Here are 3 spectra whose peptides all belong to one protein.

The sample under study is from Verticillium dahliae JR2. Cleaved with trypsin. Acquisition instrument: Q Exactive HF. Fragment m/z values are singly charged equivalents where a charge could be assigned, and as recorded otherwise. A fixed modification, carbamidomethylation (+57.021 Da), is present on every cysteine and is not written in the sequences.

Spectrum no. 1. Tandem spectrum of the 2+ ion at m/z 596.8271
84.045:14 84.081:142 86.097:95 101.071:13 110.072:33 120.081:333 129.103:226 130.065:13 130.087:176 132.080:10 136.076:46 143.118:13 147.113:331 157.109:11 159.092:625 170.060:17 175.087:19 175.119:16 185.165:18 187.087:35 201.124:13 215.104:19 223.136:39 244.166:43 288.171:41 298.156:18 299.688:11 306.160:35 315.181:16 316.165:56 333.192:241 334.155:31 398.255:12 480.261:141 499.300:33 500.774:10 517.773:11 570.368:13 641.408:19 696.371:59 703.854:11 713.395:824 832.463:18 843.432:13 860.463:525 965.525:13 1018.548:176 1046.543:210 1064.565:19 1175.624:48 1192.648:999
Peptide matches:
- RAVATVDFWK (secure, 99%)
Fragment matches: immonium K-NH3 84.081; immonium F 120.081; y1-H2O 129.103; y1-NH3 130.087; y1 147.113; immonium W 159.092; int. TV 201.124; int. VD 215.104; b6^2 299.688; int. FW-CO 306.160; y2-H2O 315.181; y2-NH3 316.165; y2 333.192; int. FW 334.155; b4 398.255; y3 480.261; b5 499.300; b7-NH3 696.371; b7 713.395; a8 832.463; b8-NH3 843.432; b8 860.463; a9 1018.548; b9 1046.543; precursor 1192.648

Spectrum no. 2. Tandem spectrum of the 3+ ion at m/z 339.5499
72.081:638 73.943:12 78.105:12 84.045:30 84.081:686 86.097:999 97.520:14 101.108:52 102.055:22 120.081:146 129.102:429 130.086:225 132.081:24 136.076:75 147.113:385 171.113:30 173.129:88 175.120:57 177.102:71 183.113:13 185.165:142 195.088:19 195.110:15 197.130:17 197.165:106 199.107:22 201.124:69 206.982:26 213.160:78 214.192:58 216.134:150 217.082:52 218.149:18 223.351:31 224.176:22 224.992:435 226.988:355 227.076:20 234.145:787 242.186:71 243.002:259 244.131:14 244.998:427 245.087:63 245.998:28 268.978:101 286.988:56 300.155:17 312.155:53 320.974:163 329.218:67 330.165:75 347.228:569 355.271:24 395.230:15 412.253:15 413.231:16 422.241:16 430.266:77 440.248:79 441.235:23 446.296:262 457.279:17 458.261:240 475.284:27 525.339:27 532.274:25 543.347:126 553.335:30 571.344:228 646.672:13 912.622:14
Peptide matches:
- KLSEIVLSK (secure, 99%)
Fragment matches: immonium V 72.081; immonium E-H2O 84.045; immonium K-NH3 84.081; immonium L/I 86.097; a1 101.108; immonium E 102.055; y1-H2O 129.102; y1-NH3 130.086; y1 147.113; int. LS-CO 173.129; int. LS-H2O 183.113; int. IV-CO 185.165; int. LS 201.124; int. IV 213.160; a2 214.192; y2-H2O 216.134; int. SE 217.082; b2-H2O 224.176; y2 234.145; b2 242.186; int. LSE-H2O 312.155; b3 329.218; int. LSE 330.165; y3 347.228; a4 430.266; b4-H2O 440.248; b4-NH3 441.235; y4 446.296; b4 458.261; a5 543.347; b5-H2O 553.335; b5 571.344

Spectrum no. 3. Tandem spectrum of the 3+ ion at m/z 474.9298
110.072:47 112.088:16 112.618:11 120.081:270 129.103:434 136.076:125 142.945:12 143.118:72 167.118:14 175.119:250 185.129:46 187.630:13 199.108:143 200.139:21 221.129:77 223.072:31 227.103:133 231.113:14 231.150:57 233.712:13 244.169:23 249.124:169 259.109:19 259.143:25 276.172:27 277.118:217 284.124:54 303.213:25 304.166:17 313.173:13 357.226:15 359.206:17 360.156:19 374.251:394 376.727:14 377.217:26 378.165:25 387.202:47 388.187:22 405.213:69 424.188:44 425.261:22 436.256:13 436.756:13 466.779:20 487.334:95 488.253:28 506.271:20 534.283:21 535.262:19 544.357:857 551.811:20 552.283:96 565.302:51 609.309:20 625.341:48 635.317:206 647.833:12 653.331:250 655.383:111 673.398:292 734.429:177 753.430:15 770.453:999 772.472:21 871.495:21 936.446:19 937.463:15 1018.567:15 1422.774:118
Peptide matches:
- KFEFTPEGIAKR (secure, 99%)
Fragment matches: immonium R-NH3 112.088; immonium F 120.081; y1 175.119; int. IA 185.129; y3^2 187.630; int. TP 199.108; int. AK 200.139; int. FT-CO 221.129; int. PE 227.103; int. FT-H2O 231.113; y4^2 244.169; int. FT 249.124; int. FE-H2O 259.109; b2-NH3 259.143; b2 276.172; int. FE 277.118; int. PEG 284.124; y2 303.213; y3-NH3 357.226; int. EFT-H2O 360.156; y3 374.251; y7-H2O^2 376.727; a3 377.217; int. EFT 378.165; b3-H2O 387.202; b3-NH3 388.187; b3 405.213; int. FEF 424.188; y8^2 436.256; y8^2 M+1 436.756; y4 487.334; b4-NH3 535.262; y5 544.357; b4 552.283; y10-H2O^2 565.302; b5-H2O 635.317; b5 653.331; y6-H2O 655.383; y6 673.398; y7-NH3 753.430; y7 770.453; y8 871.495; b8 936.446; y9 1018.567; precursor 1422.774

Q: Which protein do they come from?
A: Transketolase (BJF96_g2608, A0A2J8FS45).

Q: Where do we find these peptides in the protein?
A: KLSEIVLSK (360-368), KFEFTPEGIAKR (648-659), RAVATVDFWK (659-668).

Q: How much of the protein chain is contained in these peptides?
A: 4% coverage, from 30 of 685 residues.